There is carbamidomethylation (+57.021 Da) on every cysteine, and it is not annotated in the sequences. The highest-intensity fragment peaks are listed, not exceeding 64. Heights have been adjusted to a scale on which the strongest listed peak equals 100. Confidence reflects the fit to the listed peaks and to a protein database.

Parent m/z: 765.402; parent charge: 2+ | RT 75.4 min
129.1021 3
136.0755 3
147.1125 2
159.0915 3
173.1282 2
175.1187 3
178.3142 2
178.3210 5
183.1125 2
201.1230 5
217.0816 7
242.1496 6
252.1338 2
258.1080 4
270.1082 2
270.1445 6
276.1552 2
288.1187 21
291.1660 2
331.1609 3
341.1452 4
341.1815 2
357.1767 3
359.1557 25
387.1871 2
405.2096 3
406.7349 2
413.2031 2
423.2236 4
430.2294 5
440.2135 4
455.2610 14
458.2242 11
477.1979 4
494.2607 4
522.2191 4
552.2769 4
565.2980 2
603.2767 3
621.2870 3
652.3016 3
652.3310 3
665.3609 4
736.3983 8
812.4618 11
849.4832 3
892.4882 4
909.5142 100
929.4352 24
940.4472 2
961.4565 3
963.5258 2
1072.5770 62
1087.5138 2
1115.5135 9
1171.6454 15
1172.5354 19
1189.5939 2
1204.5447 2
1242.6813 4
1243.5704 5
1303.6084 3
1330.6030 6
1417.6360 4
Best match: TDAAVYPPQAVLER
P(correct): 99%
Modified residues: none
Intensity explained: 65%
Bonds covered: 7 of 13
Explained peaks: immonium Y (136.0755), y1 (175.1187), b2 (217.0816), internal-AAV (242.1496), internal-DAA (258.1080), b3-18 (270.1082), b3 (288.1187), a4 (331.1609), b4-18 (341.1452), internal-DAAV (357.1767), b4 (359.1557), internal-AAVY (405.2096), y7^2 (406.7349), a5 (430.2294), b5-18 (440.2135), y8^2 (455.2610), b5 (458.2242), b6-18 (603.2767), b6 (621.2870), y7 (812.4618), y8-17 (892.4882), y8 (909.5142), y9 (1072.5770), y10 (1171.6454), y11 (1242.6813)
Likely also present: LSSAGWYNSAAFEK [z=2] - y1 (147.1125), b2 (201.1230), y2 (276.1552), y3 (423.2236), y4 (494.2607), y5 (565.2980), y6 (652.3310), y8 (929.4352), y9 (1115.5135), y10 (1172.5354), y11 (1243.5704), y12 (1330.6030), y13 (1417.6360)

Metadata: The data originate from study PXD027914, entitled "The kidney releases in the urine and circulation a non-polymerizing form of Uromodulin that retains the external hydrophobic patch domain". The sample: organism: Homo sapiens; method: Orbitrap Fusion Lumos, trypsin digest, EThcD. Proteins were digested with trypsin. Fragmentation was carried out by HCD.